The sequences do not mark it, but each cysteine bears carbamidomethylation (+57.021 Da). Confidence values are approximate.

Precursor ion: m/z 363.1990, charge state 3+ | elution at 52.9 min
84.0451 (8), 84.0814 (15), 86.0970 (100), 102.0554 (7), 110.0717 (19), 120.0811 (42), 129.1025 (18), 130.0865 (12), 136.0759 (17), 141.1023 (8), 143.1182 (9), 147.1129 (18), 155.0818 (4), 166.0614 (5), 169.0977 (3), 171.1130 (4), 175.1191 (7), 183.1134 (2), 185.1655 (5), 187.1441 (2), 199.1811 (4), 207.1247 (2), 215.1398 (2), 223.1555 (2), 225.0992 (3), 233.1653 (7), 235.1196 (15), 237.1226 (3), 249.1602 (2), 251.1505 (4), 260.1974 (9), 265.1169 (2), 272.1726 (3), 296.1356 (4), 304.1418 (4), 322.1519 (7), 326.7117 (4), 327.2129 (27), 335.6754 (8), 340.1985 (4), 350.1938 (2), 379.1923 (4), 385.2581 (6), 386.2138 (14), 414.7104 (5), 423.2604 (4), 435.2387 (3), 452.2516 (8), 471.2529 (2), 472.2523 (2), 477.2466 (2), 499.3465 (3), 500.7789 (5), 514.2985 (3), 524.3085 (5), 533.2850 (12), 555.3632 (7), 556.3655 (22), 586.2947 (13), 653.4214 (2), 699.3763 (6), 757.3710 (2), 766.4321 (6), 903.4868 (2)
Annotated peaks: 84.0451: imm E-H2O; 84.0814: imm K-NH3; 86.0970: imm L/I; 102.0554: imm E; 110.0717: imm H; 129.1025: y1-H2O; 130.0865: y1-NH3; 136.0759: imm Y; 147.1129: y1; 260.1974: y2; 304.1418: b3-H2O; 322.1519: b3; 423.2604: y3; 435.2387: b4; 452.2516: y7^2+; 477.2466: internal PHIE; 500.7789: y8^2+; 524.3085: y4; 766.4321: y6; 903.4868: y7
Proposed sequence: SPHIETYLK (confidence 99%)
Molecular formula: C50H78N12O15 | Monoisotopic mass: 1086.5710 Da | Mass error: +3.9 ppm | Intensity explained: 48% | Cleavages seen: 8 of 8 | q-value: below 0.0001 | Protein match: Nucleolar GTP-binding protein 2 (GNL2, Q13823) | Residues: 234-242 | Neutral mass: 1086.575 Da

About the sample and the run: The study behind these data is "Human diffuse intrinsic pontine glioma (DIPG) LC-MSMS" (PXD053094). The sample is from Homo sapiens. The sample: material: anti-Flag immunoprecipitate from whole-cell lysate; extract: Flag affinity pull-down, SDS-PAGE gel bands. The digest was prepared with trypsin. Instrument: Q Exactive HF, HCD.